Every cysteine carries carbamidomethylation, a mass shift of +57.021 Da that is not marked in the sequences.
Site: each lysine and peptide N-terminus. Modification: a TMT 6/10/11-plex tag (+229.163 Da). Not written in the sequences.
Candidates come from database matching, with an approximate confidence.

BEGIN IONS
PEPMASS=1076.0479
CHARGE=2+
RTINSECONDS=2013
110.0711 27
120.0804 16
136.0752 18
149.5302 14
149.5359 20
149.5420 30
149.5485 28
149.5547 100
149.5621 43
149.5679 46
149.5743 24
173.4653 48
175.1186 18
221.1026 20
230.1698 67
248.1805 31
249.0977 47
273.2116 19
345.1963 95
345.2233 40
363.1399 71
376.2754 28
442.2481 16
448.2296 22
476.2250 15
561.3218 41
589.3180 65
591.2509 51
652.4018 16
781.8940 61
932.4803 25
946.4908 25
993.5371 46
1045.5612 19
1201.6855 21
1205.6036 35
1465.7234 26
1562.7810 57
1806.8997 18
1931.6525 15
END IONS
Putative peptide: DPFPPYPDVAYLSDLGR
How sure: confident
Close rivals: none in contention
Monoisotopic mass: 2150.0887 Da; Intensity explained: 44%; Bonds covered: 8 of 16; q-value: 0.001; Protein: Glutamine synthetase (CTHT_0010780, G0S0P7); Order taken from the database: P5-Y6, P7-D8, V9-D14, L15-G16
Assigned peaks: 345.20: b1; 230.17: intact tag; 589.32: b3; 781.89: y14 2+; 1562.78: y14; 993.54: y9; 561.32: a3; 345.22: y3; 1205.60: y11; 1465.72: y13; 946.49: b6; 175.12: y1; 136.08: immonium Y; 120.08: immonium F; 442.25: b2

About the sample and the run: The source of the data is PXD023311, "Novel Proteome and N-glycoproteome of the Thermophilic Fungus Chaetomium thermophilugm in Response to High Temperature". The sample was obtained from Thermochaetoides thermophila. Experimental condition: strain: CGMCC 3.17990; material: mycelium; medium: CCM medium; time: 3 days growth; temperature: 30, 50 and 55 °C mixed in one TMT set; fraction: 2. Proteins were digested with trypsin. Spectra were acquired by HCD fragmentation; the instrument was Q Exactive Plus.